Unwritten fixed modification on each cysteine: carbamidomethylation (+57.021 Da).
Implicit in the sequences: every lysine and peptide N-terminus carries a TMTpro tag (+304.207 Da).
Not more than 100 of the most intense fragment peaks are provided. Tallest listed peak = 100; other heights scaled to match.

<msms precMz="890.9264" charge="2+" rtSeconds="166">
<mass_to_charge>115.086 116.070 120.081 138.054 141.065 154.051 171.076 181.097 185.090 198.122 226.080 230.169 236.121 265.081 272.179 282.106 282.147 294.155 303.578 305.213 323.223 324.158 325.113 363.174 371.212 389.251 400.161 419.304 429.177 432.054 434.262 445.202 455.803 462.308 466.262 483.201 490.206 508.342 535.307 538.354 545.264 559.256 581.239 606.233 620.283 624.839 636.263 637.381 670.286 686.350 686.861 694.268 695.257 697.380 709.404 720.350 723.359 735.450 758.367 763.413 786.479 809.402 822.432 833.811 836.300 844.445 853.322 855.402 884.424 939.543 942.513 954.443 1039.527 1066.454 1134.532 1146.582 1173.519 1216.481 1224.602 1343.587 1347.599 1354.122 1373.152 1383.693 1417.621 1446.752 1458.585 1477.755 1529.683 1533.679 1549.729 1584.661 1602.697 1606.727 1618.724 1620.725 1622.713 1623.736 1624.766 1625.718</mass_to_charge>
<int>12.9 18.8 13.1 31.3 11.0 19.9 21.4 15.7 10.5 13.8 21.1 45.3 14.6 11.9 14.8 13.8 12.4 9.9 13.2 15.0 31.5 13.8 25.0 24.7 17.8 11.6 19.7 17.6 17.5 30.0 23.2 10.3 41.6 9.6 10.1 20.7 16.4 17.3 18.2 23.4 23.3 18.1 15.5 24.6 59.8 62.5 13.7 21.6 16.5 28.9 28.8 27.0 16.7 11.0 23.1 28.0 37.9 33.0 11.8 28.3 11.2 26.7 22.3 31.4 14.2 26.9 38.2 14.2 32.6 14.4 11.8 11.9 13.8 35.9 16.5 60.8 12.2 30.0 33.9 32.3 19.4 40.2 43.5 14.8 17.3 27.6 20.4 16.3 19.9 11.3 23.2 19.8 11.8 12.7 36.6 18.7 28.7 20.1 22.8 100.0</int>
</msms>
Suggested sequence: ETYEGVYQCTAR
Estimated confidence: low, 40%
Other contenders: anything else [low, 60%]
Fragment matches: cleaved tag 305.213, b1 434.262, y4-NH3 490.206, b2 535.307, b4-H2O 809.402, b5 884.424, y8 954.443, y9-NH3 1066.454, b7 1146.582, y11 1347.599, b9-NH3 1417.621, b11 1606.727

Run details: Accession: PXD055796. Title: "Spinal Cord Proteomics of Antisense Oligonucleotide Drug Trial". Material from Homo sapiens was analysed. Cleaved with trypsin. Fragment spectra were generated by HCD and measured on Orbitrap Astral.